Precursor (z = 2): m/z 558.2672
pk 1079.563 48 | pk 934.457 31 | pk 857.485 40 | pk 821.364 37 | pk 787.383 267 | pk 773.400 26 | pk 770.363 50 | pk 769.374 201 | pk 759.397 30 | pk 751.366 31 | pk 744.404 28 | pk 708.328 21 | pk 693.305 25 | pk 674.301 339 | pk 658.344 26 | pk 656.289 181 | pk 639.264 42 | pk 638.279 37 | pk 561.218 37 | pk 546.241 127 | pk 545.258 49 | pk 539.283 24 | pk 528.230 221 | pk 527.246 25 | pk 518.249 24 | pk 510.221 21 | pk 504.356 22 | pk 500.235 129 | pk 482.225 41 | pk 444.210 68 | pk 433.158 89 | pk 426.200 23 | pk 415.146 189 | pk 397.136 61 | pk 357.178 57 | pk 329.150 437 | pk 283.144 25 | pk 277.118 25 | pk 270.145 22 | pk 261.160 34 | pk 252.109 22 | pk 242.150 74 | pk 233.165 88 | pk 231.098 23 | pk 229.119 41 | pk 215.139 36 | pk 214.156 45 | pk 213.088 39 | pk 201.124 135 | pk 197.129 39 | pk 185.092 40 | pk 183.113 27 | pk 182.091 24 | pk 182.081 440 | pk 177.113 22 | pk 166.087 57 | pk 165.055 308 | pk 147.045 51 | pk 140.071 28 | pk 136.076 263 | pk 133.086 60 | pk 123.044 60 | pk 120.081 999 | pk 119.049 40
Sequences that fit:
1) ETSDIQIFY (0.99)
PTMs: none
Chemical formula: C51H74N10O18
Error: +1.4 ppm
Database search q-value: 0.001
Taxon: Homo sapiens
Ion assignments:
- 182.081: y_1
- 329.150: y_2
- 231.098: b_2
- 433.158: b_4
- 546.241: b_5
- 674.301: b_6
- 787.383: b_7
- 934.457: b_8
- 213.088: b_2-H2O
- 415.146: b_4-H2O
- 528.230: b_5-H2O
- 656.289: b_6-H2O
- 769.374: b_7-H2O
- 770.363: b_7-NH3
- 518.249: a_5
- 201.124: int(DI-CO)
- 214.156: int(IQ-CO)
- 229.119: int(DI)
- 233.165: int(IF-CO)
- 242.150: int(IQ)
- 261.160: int(IF)
- 357.178: int(DIQ)
- 444.210: int(SDIQ)
- 120.081: imm(F)
- 136.076: imm(Y)

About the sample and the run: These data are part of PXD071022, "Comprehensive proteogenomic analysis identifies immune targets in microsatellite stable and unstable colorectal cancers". Sample organism: Homo sapiens. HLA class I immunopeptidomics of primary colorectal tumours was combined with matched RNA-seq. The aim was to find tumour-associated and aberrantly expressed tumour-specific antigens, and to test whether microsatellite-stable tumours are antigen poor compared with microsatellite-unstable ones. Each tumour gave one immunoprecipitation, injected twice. Sample conditions: material: primary tumor tissue (colon); clinical group: colorectal adenocarcinoma; extract: HLA class I peptides (W6/32 immunoprecipitation). The workflow contained no protease digestion step. Acquired on Orbitrap Ascend.